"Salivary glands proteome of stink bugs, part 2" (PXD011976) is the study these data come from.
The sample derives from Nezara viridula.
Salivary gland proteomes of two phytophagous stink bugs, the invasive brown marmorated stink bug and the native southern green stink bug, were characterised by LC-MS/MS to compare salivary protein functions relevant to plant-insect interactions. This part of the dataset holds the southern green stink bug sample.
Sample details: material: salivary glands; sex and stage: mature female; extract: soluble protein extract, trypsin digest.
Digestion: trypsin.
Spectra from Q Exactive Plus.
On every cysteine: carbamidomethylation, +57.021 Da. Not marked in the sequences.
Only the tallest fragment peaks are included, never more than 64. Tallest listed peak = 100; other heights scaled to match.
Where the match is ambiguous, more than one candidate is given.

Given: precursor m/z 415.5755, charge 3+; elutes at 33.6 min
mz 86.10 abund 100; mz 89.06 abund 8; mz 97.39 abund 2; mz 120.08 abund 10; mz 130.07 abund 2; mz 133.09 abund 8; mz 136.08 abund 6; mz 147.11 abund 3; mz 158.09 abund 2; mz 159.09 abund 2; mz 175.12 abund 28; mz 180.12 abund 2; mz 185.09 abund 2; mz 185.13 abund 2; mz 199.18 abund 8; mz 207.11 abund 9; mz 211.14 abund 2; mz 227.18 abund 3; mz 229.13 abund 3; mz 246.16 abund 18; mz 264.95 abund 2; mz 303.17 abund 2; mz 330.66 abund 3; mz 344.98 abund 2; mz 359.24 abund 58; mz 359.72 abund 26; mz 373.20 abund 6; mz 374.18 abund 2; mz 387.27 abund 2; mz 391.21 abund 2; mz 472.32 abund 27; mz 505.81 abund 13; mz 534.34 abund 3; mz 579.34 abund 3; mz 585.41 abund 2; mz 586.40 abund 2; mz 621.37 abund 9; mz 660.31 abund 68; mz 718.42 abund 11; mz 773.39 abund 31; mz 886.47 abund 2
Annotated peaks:
ion	m/z
y1 +R	175.12
y2 +A	246.16
y3 +L	359.24
y3^2	180.12
y4 +I	472.32
y5 +I	585.41
y9^2	505.81
y10^2 +F	579.34
b3 +SFR	391.21
b6 +PGD	660.31
b6^2	330.66
b7 +I	773.39
y1-17	158.09
y2-17	229.13
b3-18	373.20
b3-17	374.18
a2	207.11
internal LA	185.13
internal II-28	199.18
internal II	227.18
immonium L/I	86.10
immonium F	120.08
Leading candidate: SFRPGDIILAR
Probability correct: 99%
Alternative assignments: none
Modified residues: none; Calculated mass: 1243.7037 Da; Error: +0.8 ppm; Bonds covered: 8 of 10; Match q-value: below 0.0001; Neutral mass: 1243.705 Da